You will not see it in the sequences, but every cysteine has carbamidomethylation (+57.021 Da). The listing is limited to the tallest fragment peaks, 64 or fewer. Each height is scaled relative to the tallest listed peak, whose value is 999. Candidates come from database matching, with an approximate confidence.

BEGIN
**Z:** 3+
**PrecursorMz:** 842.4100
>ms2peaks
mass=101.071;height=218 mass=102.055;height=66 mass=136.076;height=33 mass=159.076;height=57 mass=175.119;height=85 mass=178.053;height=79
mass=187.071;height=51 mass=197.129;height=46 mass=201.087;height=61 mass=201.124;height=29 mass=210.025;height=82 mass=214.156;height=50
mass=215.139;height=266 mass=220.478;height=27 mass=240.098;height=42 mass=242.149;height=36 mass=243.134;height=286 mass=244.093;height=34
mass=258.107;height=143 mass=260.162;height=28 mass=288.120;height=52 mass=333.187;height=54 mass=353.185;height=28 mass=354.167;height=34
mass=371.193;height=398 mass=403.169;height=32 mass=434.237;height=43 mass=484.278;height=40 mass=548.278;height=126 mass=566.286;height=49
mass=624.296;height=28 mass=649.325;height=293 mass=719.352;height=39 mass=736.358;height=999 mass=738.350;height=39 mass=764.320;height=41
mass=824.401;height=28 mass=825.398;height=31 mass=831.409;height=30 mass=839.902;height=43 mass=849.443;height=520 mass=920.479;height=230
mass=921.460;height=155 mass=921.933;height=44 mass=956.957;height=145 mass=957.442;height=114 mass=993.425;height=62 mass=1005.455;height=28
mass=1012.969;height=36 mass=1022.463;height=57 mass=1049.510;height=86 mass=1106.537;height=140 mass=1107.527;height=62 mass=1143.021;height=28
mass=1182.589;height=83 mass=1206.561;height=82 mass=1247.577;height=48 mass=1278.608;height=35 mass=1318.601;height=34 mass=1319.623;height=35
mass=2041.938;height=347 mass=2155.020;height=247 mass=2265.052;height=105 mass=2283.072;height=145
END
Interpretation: LEQLEAYREDATGEALSTNTGTR (confident, 99%)
Mods: none
Chemical formula: C104H169N31O42
Calculated mass: 2524.2041 Da
Share of listed intensity explained: 82%
Backbone bonds with an ion: 17 of 22
Measured neutral mass: 2524.208 Da
Stretches of unproven order: A6-Y7, R8-D10, A11-T12, G21-T22
Fragment matches: 175.119: y1 +R; 333.187: y3 +GT; 434.237: y4 +T; 548.278: y5 +N; 649.325: y6 +T; 736.358: y7 +S; 849.443: y8 +L; 920.479: y9 +A; 1049.510: y10 +E; 1106.537: y11 +G; 1278.608: y13 +AT; 839.902: y16^2 +RED; 956.957: y18^2 +AY; 2041.938: y19 +E; 2155.020: y20 +L; 2283.072: y21 +Q; 1206.561: y22^2 +E; 243.134: b2 +LE; 371.193: b3 +Q; 484.278: b4 +L; 1247.577: b10; 624.296: b10^2; 1012.969: y19-NH3^2; 2265.052: y21-H2O; 353.185: b3-H2O; 354.167: b3-NH3; 215.139: a2; 159.076: internal TG; 187.071: internal DA; 201.087: internal EA; 201.124: internal LS; 214.156: internal QL-CO; 240.098: internal EQ-H2O; 242.149: internal QL; 258.107: internal EQ; 288.120: internal DAT; 101.071: Q immonium; 102.055: E immonium; 136.076: Y immonium

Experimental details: Protein cleavage by trypsin. Spectrometer: Orbitrap Fusion. Multiply charged fragments may be listed at their singly charged m/z, since the data were charge-deconvoluted.